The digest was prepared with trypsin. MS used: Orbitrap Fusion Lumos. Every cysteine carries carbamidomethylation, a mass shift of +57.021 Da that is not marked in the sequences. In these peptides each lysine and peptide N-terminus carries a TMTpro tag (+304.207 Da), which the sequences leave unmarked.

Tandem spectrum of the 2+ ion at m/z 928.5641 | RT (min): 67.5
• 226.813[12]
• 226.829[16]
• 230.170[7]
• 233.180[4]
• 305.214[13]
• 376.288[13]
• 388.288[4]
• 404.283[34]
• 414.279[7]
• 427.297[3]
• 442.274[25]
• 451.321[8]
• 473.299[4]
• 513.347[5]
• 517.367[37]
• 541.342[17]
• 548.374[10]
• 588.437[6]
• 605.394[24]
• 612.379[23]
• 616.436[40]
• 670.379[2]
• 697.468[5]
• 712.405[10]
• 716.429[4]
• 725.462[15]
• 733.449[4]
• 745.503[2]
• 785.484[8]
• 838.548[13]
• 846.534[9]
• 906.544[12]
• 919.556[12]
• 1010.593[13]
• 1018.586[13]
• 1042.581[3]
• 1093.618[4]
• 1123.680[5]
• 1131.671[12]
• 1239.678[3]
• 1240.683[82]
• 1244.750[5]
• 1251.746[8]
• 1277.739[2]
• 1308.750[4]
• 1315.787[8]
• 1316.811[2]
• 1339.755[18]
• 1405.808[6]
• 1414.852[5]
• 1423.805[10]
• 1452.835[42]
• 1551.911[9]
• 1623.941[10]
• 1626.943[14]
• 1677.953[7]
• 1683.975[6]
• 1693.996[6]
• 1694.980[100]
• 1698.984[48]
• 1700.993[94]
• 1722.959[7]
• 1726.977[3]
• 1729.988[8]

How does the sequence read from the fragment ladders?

The uncharged mass of the precursor at m/z 928.5641 (2+) is 1855.114 Da.

Stepping through the y ions from the C-terminus, beginning from water plus a proton (19.018):
y1 451.321: +432.303 = K(+304.21)
y2 548.374: +97.053 = P
y3 605.394: +57.020 = G
y4 733.449: +128.055 = Q
y5 846.534: +113.085 = L/I
y7 1018.586: +172.052 = a gap consistent with D + G
y8 1131.671: +113.085 = L/I
y9 1244.750: +113.079 = L/I
y10 1315.787: +71.037 = A
y11 1414.852: +99.065 = V
Gap between the last y ion and the whole peptide (MH+): 441.27 = H with the terminal +304.21

Series: b; read from: N-terminus; start: a proton (1.007):
b1 442.274: +441.267 = H with the terminal +304.21
b2 541.342: +99.068 = V
b3 612.379: +71.037 = A
b4 725.462: +113.083 = L/I
b5 838.548: +113.086 = L/I
b7 1010.593: +172.045 = a gap consistent with D + G
b8 1123.680: +113.087 = L/I
b9 1251.746: +128.066 = Q
b10 1308.750: +57.004 = G
b11 1405.808: +97.058 = P
What remains between the final b ion and the whole peptide (MH+, less water)? 432.30 = K(+304.21)

These steps get as far as HVALL<gap 172.045>LQGPK, leaving the gaps open. L is written for L/I.

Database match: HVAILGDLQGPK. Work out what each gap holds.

GD weighs 172.048, for the gap of 172.045.
Whole peptide: calculated 1855.118 Da, measured 1855.114.

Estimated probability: 99%
Explained peaks:
305.214  tag ion
414.279  a1
442.274  b1
451.321  y1
513.347  a2
541.342  b2
548.374  y2
605.394  y3
612.379  b3
697.468  a4
716.429  y4-NH3
725.462  b4
733.449  y4
838.548  b5
846.534  y5
919.556  parent-H2O^2
1010.593  b7
1018.586  y7
1123.680  b8
1131.671  y8
1244.750  y9
1251.746  b9
1308.750  b10
1315.787  y10
1405.808  b11
1414.852  y11